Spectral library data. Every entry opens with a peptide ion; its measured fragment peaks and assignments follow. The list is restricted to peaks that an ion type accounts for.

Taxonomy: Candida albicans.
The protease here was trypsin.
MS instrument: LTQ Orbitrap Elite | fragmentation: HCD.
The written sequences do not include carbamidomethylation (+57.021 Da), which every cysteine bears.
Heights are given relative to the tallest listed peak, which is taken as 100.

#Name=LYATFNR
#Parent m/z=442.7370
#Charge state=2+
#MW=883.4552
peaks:
120.0816   96 = imm. F
136.0763   100 = imm. Y
175.1196   17 = y1
249.1608   44 = a2
272.1365   8 = y2-NH3
277.1547   9 = b2
436.2315   5 = y3
537.2807   13 = y4
590.3069   5 = y5-H2O
591.2961   5 = y5-NH3
608.3182   56 = y5
771.3816   18 = y6
Probability: 99%

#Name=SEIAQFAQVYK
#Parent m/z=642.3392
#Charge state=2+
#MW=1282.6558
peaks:
101.0719   14 = imm. Q
120.0815   9 = imm. F
129.1032   14 = y1-H2O
130.0873   10 = y1-NH3
136.0764   13 = imm. Y
147.1137   21 = y1
157.1346   22 = IA-CO internal
185.1296   32 = IA internal
189.0882   57 = a2
200.1042   21 = AQ internal
200.1407   6 = QV-CO internal
217.0832   100 = b2
228.1351   6 = QV internal
299.1729   7 = AQV internal
310.1780   19 = y2
313.1882   5 = IAQ internal
330.1706   18 = b3
347.1737   25 = AQF internal
401.2082   6 = b4
409.2475   11 = y3
520.2827   6 = y4-NH3
537.3068   8 = y4
608.3438   13 = y5
755.4121   21 = y6
866.4479   11 = y7-NH3
883.4720   13 = y7
954.5097   31 = y8
1067.5955   7 = y9
Probability: 99%